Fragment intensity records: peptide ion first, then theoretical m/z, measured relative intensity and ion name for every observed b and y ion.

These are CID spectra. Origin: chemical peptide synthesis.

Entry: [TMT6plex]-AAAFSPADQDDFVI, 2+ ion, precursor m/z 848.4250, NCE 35
301.207 11 b1
372.244 11 b2
378.239 11 y3
443.282 11 b3
590.350 100 b4
608.293 17 y5
677.382 94 b5
736.351 11 y6
774.435 44 b6
960.499 17 b8
1019.468 44 y9
1088.557 17 b9
1106.500 28 y10
1203.584 6 b10
1253.568 6 y11
1318.611 17 b11
1465.680 17 b12

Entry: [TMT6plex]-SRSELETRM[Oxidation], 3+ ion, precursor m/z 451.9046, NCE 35
345.193 50 b4^2+
401.735 12 b5^2+
423.202 38 y3
466.256 100 b6^2+
516.780 12 b7^2+
594.830 12 b8^2+

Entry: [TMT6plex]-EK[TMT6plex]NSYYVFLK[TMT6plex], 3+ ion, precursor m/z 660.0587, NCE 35
358.739 2 b2^2+
359.213 5 b1
376.276 35 y1
415.760 9 b3^2+
459.276 20 b4^2+
489.360 38 y2
531.315 6 y6^2+
540.808 76 b5^2+
622.340 100 b6^2+
631.853 1 y8^2+
636.428 82 y3
671.874 59 b7^2+
735.497 39 y4
745.408 38 b8^2+
801.950 13 b9^2+
810.482 13 y9^2+
830.514 1 b3
898.560 23 y5
917.546 1 b4
1061.623 4 y6
1080.609 4 b5
1148.655 2 y7
1243.672 4 b6
1342.741 3 b7
1489.809 1 b8

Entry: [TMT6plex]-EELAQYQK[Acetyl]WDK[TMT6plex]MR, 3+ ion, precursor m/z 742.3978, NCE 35
306.159 6 y2
332.212 100 y3^2+
359.213 23 b1
389.726 6 y4^2+
488.255 49 b2
567.818 20 y6^2+
601.339 35 b3
631.335 32 b8^2+
663.417 46 y3
672.377 48 b4
713.379 49 y8^2+
724.375 24 b9^2+
777.408 15 y9^2+
778.444 27 y4
781.888 3 b10^2+
800.435 100 b5
812.927 46 y10^2+
869.469 82 y11^2+
933.990 39 y12^2+
960.517 46 b11^2+
963.498 32 b6
964.524 44 y5
1026.037 93 b12^2+
1091.557 27 b7
1134.629 19 y6
1261.663 14 b8
1262.688 15 y7
1425.751 4 y8
1447.742 5 b9
1553.810 2 y9
1562.769 43 b10
1624.847 1 y10

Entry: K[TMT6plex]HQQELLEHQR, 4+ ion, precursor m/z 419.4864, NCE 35
147.417 2 y3^3+
175.119 16 y1
220.622 25 y3^2+
248.166 100 b2^2+
265.821 3 y6^3+
285.143 8 y4^2+
294.166 6 b5^3+
303.178 46 y2
308.835 2 y7^3+
312.195 44 b3^2+
331.861 5 b6^3+
341.685 38 y5^2+
351.521 8 y8^3+
376.224 21 b4^2+
394.207 33 y9^3+
398.227 60 y6^2+
440.236 79 y3
458.256 17 b9^3+
462.749 16 y7^2+
495.324 40 b2
497.288 65 b6^2+
500.942 6 b10^3+
526.778 27 y8^2+
553.830 33 b7^2+
569.279 30 y4
590.807 46 y9^2+
618.351 25 b8^2+
623.383 5 b3
659.337 2 y10^2+
682.363 11 y5
795.447 2 y6

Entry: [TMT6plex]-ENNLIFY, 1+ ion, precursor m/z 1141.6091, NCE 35
473.256 2 b2
587.299 12 b3
700.383 2 b4
813.467 3 b5
960.535 100 b6

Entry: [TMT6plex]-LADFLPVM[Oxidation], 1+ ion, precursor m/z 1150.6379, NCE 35
343.254 1 b1
362.174 1 y3
414.291 2 b2
529.318 27 b3
676.387 31 b4
789.471 100 b5
886.524 4 b6
985.592 29 b7

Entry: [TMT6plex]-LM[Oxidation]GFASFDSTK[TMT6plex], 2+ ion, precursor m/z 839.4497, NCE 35
343.254 10 b1
376.276 11 y1
477.323 5 y2
490.290 4 b2
547.311 3 b3
564.355 100 y3
679.382 9 y4
694.380 23 b4
765.417 9 b5
826.451 7 y5
852.449 3 b6
913.483 18 y6
984.520 13 y7
999.517 3 b7
1114.544 57 b8
1131.588 4 y8
1188.610 12 y9
1201.576 3 b9
1302.624 4 b10
1335.645 8 y10

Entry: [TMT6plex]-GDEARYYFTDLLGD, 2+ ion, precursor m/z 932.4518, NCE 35
402.219 9 b2
531.261 6 b3
532.261 2 y5
542.767 2 b7^2+
602.298 3 b4
616.301 5 b8^2+
633.309 2 y6
667.325 3 y11^2+
724.338 100 b10^2+
731.846 2 y12^2+
758.399 5 b5
780.880 58 b11^2+
789.360 1 y13^2+
837.422 55 b12^2+
865.933 20 b13^2+
921.463 2 b6
1084.526 3 b7
1231.594 3 b8
1262.605 1 y10
1333.642 6 y11
1447.669 4 b10
1462.685 6 y12
1560.753 3 b11